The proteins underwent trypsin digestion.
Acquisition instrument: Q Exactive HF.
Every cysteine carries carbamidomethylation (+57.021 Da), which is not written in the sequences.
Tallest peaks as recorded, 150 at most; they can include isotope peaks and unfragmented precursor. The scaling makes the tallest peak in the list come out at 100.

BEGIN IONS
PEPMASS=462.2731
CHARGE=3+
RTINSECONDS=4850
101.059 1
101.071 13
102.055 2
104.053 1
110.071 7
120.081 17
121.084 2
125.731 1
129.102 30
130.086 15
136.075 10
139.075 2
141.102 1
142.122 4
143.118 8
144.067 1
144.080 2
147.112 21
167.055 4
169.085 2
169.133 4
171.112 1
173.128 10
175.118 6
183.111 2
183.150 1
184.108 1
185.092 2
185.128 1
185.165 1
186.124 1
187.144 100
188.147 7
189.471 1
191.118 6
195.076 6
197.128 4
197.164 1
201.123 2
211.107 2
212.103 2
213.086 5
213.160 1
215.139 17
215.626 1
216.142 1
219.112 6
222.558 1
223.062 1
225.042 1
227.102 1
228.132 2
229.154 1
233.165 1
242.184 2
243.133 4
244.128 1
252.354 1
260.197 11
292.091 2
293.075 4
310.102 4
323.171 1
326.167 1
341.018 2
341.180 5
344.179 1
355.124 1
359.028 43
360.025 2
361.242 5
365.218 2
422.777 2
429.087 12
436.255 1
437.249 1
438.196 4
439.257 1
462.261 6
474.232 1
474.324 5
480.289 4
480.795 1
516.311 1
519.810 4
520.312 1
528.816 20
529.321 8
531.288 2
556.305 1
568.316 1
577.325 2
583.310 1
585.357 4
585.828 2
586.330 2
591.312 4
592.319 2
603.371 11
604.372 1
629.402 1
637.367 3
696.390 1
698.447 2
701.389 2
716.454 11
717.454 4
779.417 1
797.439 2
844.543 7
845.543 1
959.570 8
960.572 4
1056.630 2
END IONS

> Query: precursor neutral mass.
Result 1383.797 Da; calc: (m/z − 1.00728) × 3.

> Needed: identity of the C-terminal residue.
Lysine, symbol K.

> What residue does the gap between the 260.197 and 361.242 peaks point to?
Gap of 101.045 observed, consistent with residue mass 101.048 for threonine (T).

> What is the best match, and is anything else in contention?
TLNPDKLELTLK [99%]

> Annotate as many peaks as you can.
ion	m/z
y(1) +K	147.112
y(2) +L	260.197
y(3) +T	361.242
y(4) +L	474.324
y(5) +E	603.371
y(6) +L	716.454
y(7) +K	844.543
y(7)++	422.777
y(8) +D	959.570
y(8)++	480.289
y(9) +P	1056.630
y(9)++	528.816
y(10)++ +N	585.828
b(2) +TL	215.139
y(1)-H2O	129.102
y(1)-NH3	130.086
y(2)-H2O	242.184
y(4)-NH3++	229.154
y(5)-H2O	585.357
y(5)-NH3	586.330
y(6)-H2O	698.447
y(9)-H2O++	519.810
y(10)-NH3++	577.325
b(2)-H2O	197.128
a(2)	187.144
int. NP-CO	184.108
int. PD-CO	185.092
int. NP	212.103
int. PD	213.086
int. LN	228.132
int. LE	243.133
int. DK	244.128
int. ELT-H2O	326.167
int. PDK	341.180
int. ELT	344.179
int. PDKLE	583.310
int. PDKLEL	696.390
immonium E	102.055
a(2) 13C	188.147
b(2) 13C	216.142
y(8)++ 13C	480.795
y(9)-H2O++ 13C	520.312
y(9)++ 13C	529.321
y(5) 13C	604.372
y(6) 13C	717.454
y(7) 13C	845.543
y(8) 13C	960.572

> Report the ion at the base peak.
The identity of the m/z 187.144 peak is a(2): the first 2 residues (TL), charge 1+, minus CO.

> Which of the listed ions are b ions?
b2.